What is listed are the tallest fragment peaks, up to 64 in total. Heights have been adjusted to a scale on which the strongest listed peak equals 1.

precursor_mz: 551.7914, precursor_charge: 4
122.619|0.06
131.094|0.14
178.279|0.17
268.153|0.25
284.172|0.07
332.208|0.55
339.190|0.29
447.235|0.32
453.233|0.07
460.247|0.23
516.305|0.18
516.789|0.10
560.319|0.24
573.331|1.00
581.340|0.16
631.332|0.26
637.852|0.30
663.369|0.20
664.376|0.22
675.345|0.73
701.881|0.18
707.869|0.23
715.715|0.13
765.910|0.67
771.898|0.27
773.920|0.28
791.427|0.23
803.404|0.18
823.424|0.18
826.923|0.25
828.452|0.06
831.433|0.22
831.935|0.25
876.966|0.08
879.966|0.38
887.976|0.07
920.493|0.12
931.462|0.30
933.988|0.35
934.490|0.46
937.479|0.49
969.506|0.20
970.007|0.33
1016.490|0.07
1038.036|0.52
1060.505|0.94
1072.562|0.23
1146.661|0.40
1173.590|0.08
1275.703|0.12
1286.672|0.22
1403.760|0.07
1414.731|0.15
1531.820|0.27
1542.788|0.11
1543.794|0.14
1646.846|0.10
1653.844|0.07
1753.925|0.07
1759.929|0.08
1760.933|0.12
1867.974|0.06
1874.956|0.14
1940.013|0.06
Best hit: KWDLDQQELIQQIPNAHK (confident)
Theoretical neutral mass: 2203.1386 Da | Precursor error: -0.9 ppm | Matched intensity: 83% | Backbone bonds with an ion: 15 of 17 | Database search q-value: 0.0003 | Protein match: Kinesin-like protein KIF21B (Kif21b, Q9QXL1) | Location: 1530-1547 | Order not shown by the fragments: K1-W2, I13-P14
Ions assigned:
| m/z | ion |
|---|---|
| 131.09 | z1 |
| 268.15 | z2 |
| 284.17 | y2 |
| 332.21 | c2 |
| 339.19 | z3 |
| 447.24 | c3 |
| 453.23 | z4 |
| 460.25 | z8++ |
| 516.79 | z9++ |
| 560.32 | c4 |
| 573.33 | z10++ |
| 637.85 | z11++ |
| 663.37 | z6 |
| 664.38 | z6+H |
| 675.35 | c5 |
| 701.88 | z12++ |
| 707.87 | c11++ |
| 765.91 | z13++ |
| 771.90 | c12++ |
| 791.43 | z7 |
| 803.40 | c6 |
| 823.42 | z14++ |
| 876.97 | c14++ |
| 879.97 | z15++ |
| 920.49 | z8+H |
| 931.46 | c7 |
| 933.99 | c15++ |
| 934.49 | c15++ iso1 |
| 937.48 | z16++ |
| 969.51 | c16++ |
| 970.01 | c16++ iso1 |
| 1038.04 | c17++ |
| 1060.51 | c8 |
| 1146.66 | z10+H |
| 1173.59 | c9 |
| 1275.70 | z11+H |
| 1286.67 | c10 |
| 1403.76 | z12+H |
| 1414.73 | c11 |
| 1531.82 | z13+H |
| 1542.79 | c12 |
| 1543.79 | c12 iso1 |
| 1646.85 | z14+H |
| 1759.93 | z15+H |
| 1760.93 | z15+H iso1 |
| 1874.96 | z16+H |

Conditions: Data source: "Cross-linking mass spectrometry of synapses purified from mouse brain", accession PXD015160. The sample analysed here came from Mus musculus. Recorded for this sample: material: hippocampal synaptosomes; treatment: DSSO cross-linking. Digestion: trypsin. Acquisition: ETD on LTQ Orbitrap.